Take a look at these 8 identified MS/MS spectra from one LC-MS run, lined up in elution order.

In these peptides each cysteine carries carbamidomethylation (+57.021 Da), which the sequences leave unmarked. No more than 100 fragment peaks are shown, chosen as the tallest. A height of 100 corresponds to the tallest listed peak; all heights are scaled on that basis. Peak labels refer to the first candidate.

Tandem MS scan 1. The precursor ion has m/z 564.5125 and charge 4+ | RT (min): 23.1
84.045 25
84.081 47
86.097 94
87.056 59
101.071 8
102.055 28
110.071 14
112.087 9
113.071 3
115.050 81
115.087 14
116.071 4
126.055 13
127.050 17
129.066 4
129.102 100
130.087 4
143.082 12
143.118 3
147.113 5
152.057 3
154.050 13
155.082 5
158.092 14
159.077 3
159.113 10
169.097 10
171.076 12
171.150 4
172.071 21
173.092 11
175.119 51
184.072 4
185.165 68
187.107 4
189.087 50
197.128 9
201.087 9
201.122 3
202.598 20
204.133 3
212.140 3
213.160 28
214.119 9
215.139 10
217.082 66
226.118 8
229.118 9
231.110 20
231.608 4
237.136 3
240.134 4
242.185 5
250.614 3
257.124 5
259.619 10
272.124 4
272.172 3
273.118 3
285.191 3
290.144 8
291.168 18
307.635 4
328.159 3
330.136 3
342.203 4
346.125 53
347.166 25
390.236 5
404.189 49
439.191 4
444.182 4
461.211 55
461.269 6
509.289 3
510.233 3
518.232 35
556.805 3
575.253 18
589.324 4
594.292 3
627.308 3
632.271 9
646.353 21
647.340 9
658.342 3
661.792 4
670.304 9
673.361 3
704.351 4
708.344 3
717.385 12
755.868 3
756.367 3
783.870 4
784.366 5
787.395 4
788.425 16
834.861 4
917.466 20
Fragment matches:
ion	m/z
y1	175.119
y2	290.144
y3	347.166
y4	404.189
y4++	202.598
y5	461.211
y5++	231.110
y6	518.232
y6++	259.619
y7	575.253
y8	632.271
y18++	834.861
b2	217.082
b3	346.125
b14++	783.870
y1-NH3	158.092
y2-NH3	273.118
y3-NH3	330.136
y5-NH3	444.182
y6-H2O++	250.614
y8-H2O++	307.635
a2	189.087
internal-GGG	172.071
imm E-H2O	84.045
imm K-NH3	84.081
imm L/I	86.097
imm Q	101.071
imm E	102.055
imm R-NH3	112.087
b14++ 13C	784.366
Match: SEEIKQEEPRPGEGGGGGGGGDR [0.99]
Chemical formula: C89H143N31O38
Protein: Uncharacterized protein (PANT1444_LOCUS3979, A0A7S0E591)
Precursor neutral mass: 2254.021 Da

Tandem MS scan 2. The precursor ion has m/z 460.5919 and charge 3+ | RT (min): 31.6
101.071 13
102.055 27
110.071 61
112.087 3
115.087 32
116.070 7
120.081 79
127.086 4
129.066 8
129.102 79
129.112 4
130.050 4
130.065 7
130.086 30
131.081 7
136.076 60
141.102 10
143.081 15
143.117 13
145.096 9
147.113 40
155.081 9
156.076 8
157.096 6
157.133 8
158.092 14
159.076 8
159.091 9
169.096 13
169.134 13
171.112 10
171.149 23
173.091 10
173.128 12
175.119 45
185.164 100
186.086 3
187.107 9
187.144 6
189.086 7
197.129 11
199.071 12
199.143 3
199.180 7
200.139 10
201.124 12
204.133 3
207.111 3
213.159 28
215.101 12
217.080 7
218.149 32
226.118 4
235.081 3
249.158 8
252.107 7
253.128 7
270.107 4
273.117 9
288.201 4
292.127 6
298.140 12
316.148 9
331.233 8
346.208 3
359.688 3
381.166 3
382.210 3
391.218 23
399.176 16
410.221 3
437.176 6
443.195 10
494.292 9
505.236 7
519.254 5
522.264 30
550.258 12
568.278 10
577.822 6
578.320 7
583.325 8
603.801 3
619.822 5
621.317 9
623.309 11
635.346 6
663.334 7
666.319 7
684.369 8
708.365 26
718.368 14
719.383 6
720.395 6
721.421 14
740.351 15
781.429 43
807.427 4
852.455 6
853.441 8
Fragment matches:
ion	m/z
y1	175.119
y2	288.201
y5	583.325
y6	684.369
y7	781.429
y7++	391.218
y8	852.455
b2	213.159
y1-NH3	158.092
y7-H2O++	382.210
a2	185.164
internal-VDT-H2O	298.140
internal-VDT	316.148
imm H	110.071
imm R-NH3	112.087
imm R	129.112
Match: VIVDTAPTGHTLR [0.99]
Chemical formula: C60H102N18O19
Protein: ArsA/GET3 Anion-transporting ATPase-like domain-containing protein (PANT1444_LOCUS188, A0A7S0HAV3)
Precursor neutral mass: 1378.754 Da

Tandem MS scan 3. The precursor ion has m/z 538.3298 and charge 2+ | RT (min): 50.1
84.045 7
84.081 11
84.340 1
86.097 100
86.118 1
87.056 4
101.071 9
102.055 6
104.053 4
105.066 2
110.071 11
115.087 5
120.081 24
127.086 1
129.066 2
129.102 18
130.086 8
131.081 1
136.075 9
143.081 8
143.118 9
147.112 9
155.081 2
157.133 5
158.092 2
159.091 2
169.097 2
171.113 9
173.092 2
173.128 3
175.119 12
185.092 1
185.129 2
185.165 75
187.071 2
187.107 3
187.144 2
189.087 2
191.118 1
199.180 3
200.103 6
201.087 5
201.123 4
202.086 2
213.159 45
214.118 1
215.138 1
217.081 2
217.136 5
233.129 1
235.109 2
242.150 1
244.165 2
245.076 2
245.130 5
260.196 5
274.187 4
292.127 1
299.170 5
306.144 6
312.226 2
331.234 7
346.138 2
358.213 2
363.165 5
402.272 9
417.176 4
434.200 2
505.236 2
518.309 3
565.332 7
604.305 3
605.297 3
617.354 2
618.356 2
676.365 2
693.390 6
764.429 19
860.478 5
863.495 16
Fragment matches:
ion	m/z
y1	147.112
y2	260.196
y3	331.234
y4	402.272
y5	565.332
y6	693.390
y7	764.429
y8	863.495
b2	213.159
b3	312.226
y1-H2O	129.102
y1-NH3	130.086
y6-NH3	676.365
a2	185.165
internal-AA-CO	115.087
internal-AA	143.081
internal-VA-CO	143.118
internal-AL-CO	157.133
internal-VA	171.113
internal-AL	185.129
internal-AQ	200.103
internal-YA	235.109
internal-QY	292.127
internal-VAQ	299.170
internal-YAA	306.144
internal-AQY	363.165
internal-AQYA	434.200
imm Q-NH3	84.045
imm K-NH3	84.081
imm L/I	86.097
imm Q	101.071
imm Y	136.075
Match: VLVAQYAALK [0.99]
Chemical formula: C51H86N12O13
Protein: fructose-bisphosphate aldolase (PANT1444_LOCUS10603, A0A7S0EM56)
Precursor neutral mass: 1074.645 Da

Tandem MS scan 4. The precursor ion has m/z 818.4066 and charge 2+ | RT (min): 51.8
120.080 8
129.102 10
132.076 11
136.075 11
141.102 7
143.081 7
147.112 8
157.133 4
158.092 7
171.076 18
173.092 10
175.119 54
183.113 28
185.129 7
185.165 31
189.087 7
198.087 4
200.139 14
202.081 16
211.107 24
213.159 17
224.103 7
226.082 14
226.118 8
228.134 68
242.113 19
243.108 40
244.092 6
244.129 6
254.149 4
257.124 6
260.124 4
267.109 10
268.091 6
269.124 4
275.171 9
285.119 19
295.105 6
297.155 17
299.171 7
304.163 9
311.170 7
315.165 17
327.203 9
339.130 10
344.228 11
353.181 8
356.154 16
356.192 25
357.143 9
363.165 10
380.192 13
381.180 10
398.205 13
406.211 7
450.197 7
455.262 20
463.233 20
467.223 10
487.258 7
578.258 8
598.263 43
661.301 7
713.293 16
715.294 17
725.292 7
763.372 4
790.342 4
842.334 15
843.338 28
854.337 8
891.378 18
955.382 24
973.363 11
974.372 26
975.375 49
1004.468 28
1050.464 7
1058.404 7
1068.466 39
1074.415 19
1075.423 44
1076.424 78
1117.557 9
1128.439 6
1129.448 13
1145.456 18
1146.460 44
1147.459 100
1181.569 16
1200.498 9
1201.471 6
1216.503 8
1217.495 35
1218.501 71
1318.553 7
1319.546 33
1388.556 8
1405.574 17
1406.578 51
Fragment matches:
ion	m/z
y1	147.112
y3	275.171
y4	406.211
y5	463.233
y6	578.258
y7	725.292
y8	854.337
y9	955.382
y10	1068.466
b2	213.159
b3	327.203
b4	455.262
y1-H2O	129.102
y2-H2O	200.139
y8-CH4SO	790.342
y10-CH4SO	1004.468
y10-H2O	1050.464
y11-CH4SO	1117.557
a2	185.165
Match: VINQILTEM(+15.99)DGMGAK [0.90]
Chemical formula: C68H118N18O24S2
Precursor neutral mass: 1634.799 Da

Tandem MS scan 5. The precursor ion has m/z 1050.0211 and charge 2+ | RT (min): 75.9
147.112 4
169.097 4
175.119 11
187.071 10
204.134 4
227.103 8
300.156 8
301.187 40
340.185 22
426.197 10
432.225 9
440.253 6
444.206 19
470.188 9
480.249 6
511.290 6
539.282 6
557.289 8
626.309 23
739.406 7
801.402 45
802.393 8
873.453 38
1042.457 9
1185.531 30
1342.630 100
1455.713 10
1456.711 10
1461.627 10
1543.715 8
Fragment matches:
ion	m/z
y1	147.112
y2	204.134
y3	301.187
y4	432.225
y9	873.453
y13	1342.630
y14	1455.713
b5	444.206
b6	557.289
b5-H2O	426.197
b6-H2O	539.282
b7-H2O	626.309
b8-H2O	739.406
internal-GE	187.071
internal-PE	227.103
internal-LGE	300.156
internal-LPE	340.185
internal-PENE	470.188
y14 13C	1456.711
Match: SGLGEISLPENEPGSSIMPGK [0.90]
Chemical formula: C89H147N23O33S
Protein: fumarate hydratase (PANT1444_LOCUS7463, A0A7S0HHY4)
Precursor neutral mass: 2098.028 Da

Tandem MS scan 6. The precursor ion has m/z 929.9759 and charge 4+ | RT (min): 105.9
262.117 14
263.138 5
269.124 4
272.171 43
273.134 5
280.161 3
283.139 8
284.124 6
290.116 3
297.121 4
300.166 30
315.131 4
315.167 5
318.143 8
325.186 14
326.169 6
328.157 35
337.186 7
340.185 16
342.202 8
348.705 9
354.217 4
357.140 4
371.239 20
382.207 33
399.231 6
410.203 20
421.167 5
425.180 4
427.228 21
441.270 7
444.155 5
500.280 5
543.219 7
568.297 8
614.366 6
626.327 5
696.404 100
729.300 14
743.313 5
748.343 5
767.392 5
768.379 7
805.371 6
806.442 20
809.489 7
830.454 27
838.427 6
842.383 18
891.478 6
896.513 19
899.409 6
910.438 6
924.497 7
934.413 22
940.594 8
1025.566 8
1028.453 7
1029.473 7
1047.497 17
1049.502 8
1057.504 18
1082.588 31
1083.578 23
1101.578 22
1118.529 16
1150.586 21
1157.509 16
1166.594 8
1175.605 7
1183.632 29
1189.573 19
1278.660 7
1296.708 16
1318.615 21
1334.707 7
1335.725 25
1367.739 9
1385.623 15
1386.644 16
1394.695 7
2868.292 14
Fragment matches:
ion	m/z
y2	272.171
y3	371.239
y4	500.280
y6	696.404
y6++	348.705
y7	809.489
y8	896.513
y9	1025.566
y10	1082.588
y11	1183.632
y12	1296.708
y13	1367.739
b4	328.157
b5	427.228
y3-NH3	354.217
y11-NH3	1166.594
b5-NH3	410.203
a4	300.166
a5	399.231
internal-PAD	284.124
internal-DQA	315.131
internal-PVE	326.169
internal-EPL	340.185
internal-PADC	444.155
internal-PADCV	543.219
internal-PLEID	568.297
internal-PADCVW	729.300
Match: GGNVVPADCVWLGEEPLEIDQAALTGESLPVEVPR [0.90]
Chemical formula: C163H258N42O55S
Protein: Plasma membrane ATPase (PANT1444_LOCUS19068, A0A7S0I0Q1)
Precursor neutral mass: 3715.874 Da

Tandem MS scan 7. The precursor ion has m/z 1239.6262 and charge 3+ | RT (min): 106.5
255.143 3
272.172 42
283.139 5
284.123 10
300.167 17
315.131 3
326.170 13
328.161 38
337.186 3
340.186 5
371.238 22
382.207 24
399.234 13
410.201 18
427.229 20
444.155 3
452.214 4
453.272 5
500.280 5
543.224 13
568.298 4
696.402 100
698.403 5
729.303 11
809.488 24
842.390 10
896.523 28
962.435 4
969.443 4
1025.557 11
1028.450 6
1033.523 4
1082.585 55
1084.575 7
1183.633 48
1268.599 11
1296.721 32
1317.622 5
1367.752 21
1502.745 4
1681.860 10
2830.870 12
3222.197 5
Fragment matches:
ion	m/z
y2	272.172
y3	371.238
y4	500.280
y6	696.402
y7	809.488
y8	896.523
y9	1025.557
y10	1082.585
y11	1183.633
y12	1296.721
y13	1367.752
y16	1681.860
b4	328.161
b5	427.229
b10	969.443
b12	1268.599
y2-NH3	255.143
y6-NH3++	340.186
b5-NH3	410.201
a4	300.167
a5	399.234
internal-PAD	284.123
internal-DQA	315.131
internal-PVE	326.170
internal-PADC	444.155
internal-PLEI	453.272
internal-PADCV	543.224
internal-PLEID	568.298
internal-PADCVW	729.303
Match: GGNVVPADCVWLGEEPLEIDQAALTGESLPVEVPR [0.90]
Chemical formula: C163H258N42O55S
Protein: Plasma membrane ATPase (PANT1444_LOCUS19068, A0A7S0I0Q1)
Precursor neutral mass: 3715.857 Da

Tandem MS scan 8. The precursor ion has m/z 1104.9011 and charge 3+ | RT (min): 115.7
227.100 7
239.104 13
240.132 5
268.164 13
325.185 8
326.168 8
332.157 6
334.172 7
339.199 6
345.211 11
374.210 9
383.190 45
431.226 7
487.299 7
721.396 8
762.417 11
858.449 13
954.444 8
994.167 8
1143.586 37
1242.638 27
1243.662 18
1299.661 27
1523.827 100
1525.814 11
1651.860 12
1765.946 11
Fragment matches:
ion	m/z
y3	374.210
y4	487.299
y6	721.396
y7	858.449
y10	1143.586
y11	1242.638
y14	1523.827
y14++	762.417
y15	1651.860
b3	334.172
b4	431.226
internal-PAV	268.164
internal-DPL	326.168
internal-YPA	332.157
internal-LQP	339.199
internal-PAVD	383.190
Match: GIYPAVDPLDSTSTMLQPAIVGEVHYAIAQR [0.90]
Chemical formula: C148H234N38O46S
Protein: ATP synthase subunit beta (atpB, G9FI98)
Precursor neutral mass: 3311.681 Da

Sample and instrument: Species of origin: Phaeocystis antarctica. Protein cleavage by trypsin. Source instrument: Q Exactive.